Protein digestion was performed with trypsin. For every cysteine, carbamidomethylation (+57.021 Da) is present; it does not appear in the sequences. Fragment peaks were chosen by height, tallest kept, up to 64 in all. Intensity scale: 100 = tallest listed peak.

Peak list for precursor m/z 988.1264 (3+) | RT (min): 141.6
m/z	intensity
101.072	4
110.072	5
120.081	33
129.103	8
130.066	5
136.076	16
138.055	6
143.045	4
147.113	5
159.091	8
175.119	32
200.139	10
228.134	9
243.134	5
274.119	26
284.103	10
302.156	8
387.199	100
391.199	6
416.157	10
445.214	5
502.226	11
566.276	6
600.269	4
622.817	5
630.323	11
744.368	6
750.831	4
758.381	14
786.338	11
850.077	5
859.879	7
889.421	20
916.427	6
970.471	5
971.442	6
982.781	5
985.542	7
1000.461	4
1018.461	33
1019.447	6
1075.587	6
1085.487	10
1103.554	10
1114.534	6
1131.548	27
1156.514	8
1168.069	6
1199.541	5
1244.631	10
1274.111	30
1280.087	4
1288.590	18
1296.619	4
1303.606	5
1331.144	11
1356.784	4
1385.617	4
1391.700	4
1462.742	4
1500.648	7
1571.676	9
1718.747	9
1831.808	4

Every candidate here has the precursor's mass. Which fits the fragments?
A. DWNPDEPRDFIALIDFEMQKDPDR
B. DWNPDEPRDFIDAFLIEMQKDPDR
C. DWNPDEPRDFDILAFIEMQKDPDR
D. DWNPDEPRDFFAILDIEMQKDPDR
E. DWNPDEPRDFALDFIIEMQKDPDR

Selected: B, DWNPDEPRDFIDAFLIEMQKDPDR. The number of matched b and y ions is 15 for A, 29 for B, 21 for C, 18 for D and 25 for E.

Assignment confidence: almost certain
Marked peaks:
101.072  immonium Q
120.081  immonium F
159.091  immonium W
175.119  y1
243.134  int(IE)
274.119  a2
284.103  b2-H2O
387.199  y3
416.157  b3
445.214  y7 2+
502.226  y4
566.276  y9 2+
622.817  y10 2+
630.323  y5
744.368  int(PRDFID)
750.831  b12 2+
758.381  y6
786.338  b13 2+
859.879  b14 2+
889.421  y7
916.427  b15 2+
1000.461  y8-H2O
1018.461  y8
1103.554  y18 2+
1114.534  y9-NH3
1131.548  y9
1168.069  y19 2+
1244.631  y10
1274.111  y21 2+
1280.087  b21-NH3 2+
1288.590  b21 2+
1331.144  y22 2+
1385.617  b11
1391.700  y11
1462.742  y12
1500.648  b12
1571.676  b13
1718.747  b14
1831.808  b15